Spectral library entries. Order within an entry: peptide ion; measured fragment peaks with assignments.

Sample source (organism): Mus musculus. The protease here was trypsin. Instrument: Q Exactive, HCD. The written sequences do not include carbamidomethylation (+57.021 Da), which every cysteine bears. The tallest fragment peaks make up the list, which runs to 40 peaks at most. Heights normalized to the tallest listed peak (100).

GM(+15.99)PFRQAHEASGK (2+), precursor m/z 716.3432
124.04 = 3,
129.10 = 9 <y1-H2O>,
130.09 = 3 <y1-NH3>,
147.11 = 7 <y1>,
204.14 = 3 <y2>,
240.14 = 3,
258.15 = 3,
276.16 = 3,
291.17 = 10 <y3>,
362.20 = 11 <y4>,
491.25 = 7 <y5>,
535.74 = 6 <b9++>,
553.75 = 2,
569.29 = 3,
571.27 = 7 <b10++>,
587.35 = 3,
602.31 = 6,
605.79 = 3,
614.32 = 13 <y11++>,
615.29 = 3,
634.29 = 2 <b12-H2O++>,
652.30 = 3,
675.34 = 10,
676.98 = 10,
677.31 = 15,
677.64 = 6,
682.98 = 47,
683.31 = 54,
683.64 = 28,
684.35 = 100 <precursor-CH4SO++>,
684.74 = 3,
697.38 = 5,
698.41 = 3,
707.33 = 8 <precursor-H2O++>,
707.83 = 9 <precursor-NH3++>,
862.42 = 3,
877.87 = 3,
886.90 = 2,
950.90 = 2,
1070.47 = 6
Confidence in the match: confident, 99%

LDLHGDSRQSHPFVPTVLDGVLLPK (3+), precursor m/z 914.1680
217.13 = 7 <int PF-CO>,
226.16 = 16 <y2-H2O>,
244.17 = 98 <y2>,
245.13 = 29 <int PF>,
344.20 = 20 <int PFV>,
357.25 = 14 <y3>,
451.27 = 7 <a4>,
479.26 = 7 <b4>,
609.81 = 24,
614.80 = 15 <b11-H2O++>,
623.80 = 38 <b11++>,
626.42 = 15 <y6>,
672.33 = 8 <b12++>,
724.70 = 18,
731.87 = 19,
745.86 = 50 <b13++>,
781.40 = 21,
781.90 = 28,
795.39 = 97 <b14++>,
800.44 = 7 <y22+++>,
838.13 = 28 <y23+++>,
838.47 = 18,
854.54 = 7 <y8>,
908.53 = 19,
943.99 = 20 <b17++>,
1045.61 = 12 <y19++>,
1058.04 = 18 <b19++>,
1058.53 = 26 <b19++ M+1>,
1086.53 = 27 <b20++>,
1087.05 = 31,
1132.12 = 13,
1136.08 = 41 <b21++>,
1151.71 = 100 <y11>,
1192.62 = 35 <b22++>,
1235.17 = 7,
1246.60 = 55 <b11>,
1249.17 = 32 <b23++>,
1250.78 = 7 <y12>,
1494.91 = 16 <y14>,
1589.79 = 17 <b14>
Confidence in the match: confident, 99%